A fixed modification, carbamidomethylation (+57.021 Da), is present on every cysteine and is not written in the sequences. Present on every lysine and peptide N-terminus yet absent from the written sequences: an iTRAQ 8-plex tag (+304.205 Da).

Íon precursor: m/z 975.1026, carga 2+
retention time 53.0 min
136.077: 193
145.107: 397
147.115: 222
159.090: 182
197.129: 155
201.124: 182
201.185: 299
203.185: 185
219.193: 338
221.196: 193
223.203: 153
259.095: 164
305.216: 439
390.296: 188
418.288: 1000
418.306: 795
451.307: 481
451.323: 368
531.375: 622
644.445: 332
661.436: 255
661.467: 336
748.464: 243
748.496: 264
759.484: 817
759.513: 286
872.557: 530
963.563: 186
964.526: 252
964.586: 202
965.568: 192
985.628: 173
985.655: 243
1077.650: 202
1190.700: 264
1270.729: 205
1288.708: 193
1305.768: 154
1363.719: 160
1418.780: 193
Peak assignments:
m/z 759.484: b4
m/z 418.306: b1
m/z 531.375: b2
m/z 305.216: intact tag
m/z 451.323: y1
m/z 661.467: y3
m/z 644.445: y3-NH3
m/z 748.496: y4
m/z 985.655: b6
m/z 964.586: y6
m/z 1077.650: y7
m/z 1288.708: y9-NH3
m/z 390.296: a1
m/z 1305.768: y9
Ranked matches:
1. IILDLISESPIK: high
Mods: only the fixed ones
Elemental formula: C76[13C]14H157N19[15N]2O25
Theoretical neutral mass: 1948.2070 Da
Matched intensity: 42%
From protein: Heterogeneous nuclear ribonucleoprotein K (HNRNPK, A0ABI7WK84)
Location: 208-219
Organism: Felis catus
Precursor neutral mass: 1948.191 Da
Residues the ladder does not order: S7-E8, P10-I11

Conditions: Source organism: Felis catus. The sample: time: 7 days post-infection. Proteins were digested with trypsin. Acquisition was done on TripleTOF 5600.